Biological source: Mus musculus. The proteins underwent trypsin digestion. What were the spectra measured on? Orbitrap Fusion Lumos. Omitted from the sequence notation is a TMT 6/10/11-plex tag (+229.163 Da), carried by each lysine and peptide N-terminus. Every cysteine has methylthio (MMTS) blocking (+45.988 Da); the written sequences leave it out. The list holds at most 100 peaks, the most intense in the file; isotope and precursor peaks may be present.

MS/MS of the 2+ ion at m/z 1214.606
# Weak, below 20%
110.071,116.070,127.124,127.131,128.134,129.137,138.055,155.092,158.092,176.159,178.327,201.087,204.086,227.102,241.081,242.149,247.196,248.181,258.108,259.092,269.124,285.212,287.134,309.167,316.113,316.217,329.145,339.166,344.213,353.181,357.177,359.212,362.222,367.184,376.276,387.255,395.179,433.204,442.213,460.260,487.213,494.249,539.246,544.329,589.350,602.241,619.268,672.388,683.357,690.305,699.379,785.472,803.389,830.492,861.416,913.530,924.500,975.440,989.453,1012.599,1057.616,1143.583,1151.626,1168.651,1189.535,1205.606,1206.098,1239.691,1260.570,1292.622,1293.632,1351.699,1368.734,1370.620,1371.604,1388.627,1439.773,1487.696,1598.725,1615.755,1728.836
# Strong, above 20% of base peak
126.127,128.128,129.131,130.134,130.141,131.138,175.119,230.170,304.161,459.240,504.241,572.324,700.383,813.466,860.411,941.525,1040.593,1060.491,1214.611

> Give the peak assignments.
459.24 b2, 504.24 y4, 700.38 b4, 941.53 b6, 1214.61 p^2, 572.32 b3, 230.17 tag ion, 860.41 y8, 813.47 b5, 131.14 reporter, 304.16 y2, 128.13 reporter, 1040.59 b7, 175.12 y1, 130.14 reporter, 129.13 reporter, 126.13 reporter, 130.13 reporter, 1060.49 y10, 1388.63 y13, 344.21 b1, 1168.65 b8, 672.39 a4, 1260.57 y12, 1487.70 y14, 129.14 reporter, 127.13 reporter, 128.13 reporter, 1206.10 p-NH3^2, 785.47 a5, 913.53 a6, 127.12 reporter, 619.27 y5, 1368.73 b10, 1189.54 y11, 690.31 y6, 1615.76 y15, 1728.84 y16, 1012.60 a7, 924.50 b6-NH3, 287.13 y2-NH3, 989.45 y9, 544.33 a3, 1239.69 b9, 1205.61 p-H2O^2, 316.22 a1, 259.09 int. EE, 1371.60 y13-NH3, 158.09 y1-NH3, 1598.73 y15-NH3, 241.08 int. EE-H2O, 433.20 y3, 683.36 b4-NH3, 803.39 y7, 861.42 y8 13C, 201.09 int. AE, 1370.62 y13-H2O, 329.15 int. QAE, 242.15 int. LQ, 602.24 y5-NH3, 357.18 int. DLQ, 1151.63 b8-NH3, 487.21 y4-NH3, 1351.70 b10-NH3, 1439.77 b11, 258.11 int. AEG, 442.21 b2-NH3, 316.11 int. DAE

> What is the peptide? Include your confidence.
NDLQLQVQAEAEGLADAEER
Probability correct: 0.90
Other contenders: none

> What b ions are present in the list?
b1, b2, b3, b4, b5, b6, b7, b8, b9, b10 and b11.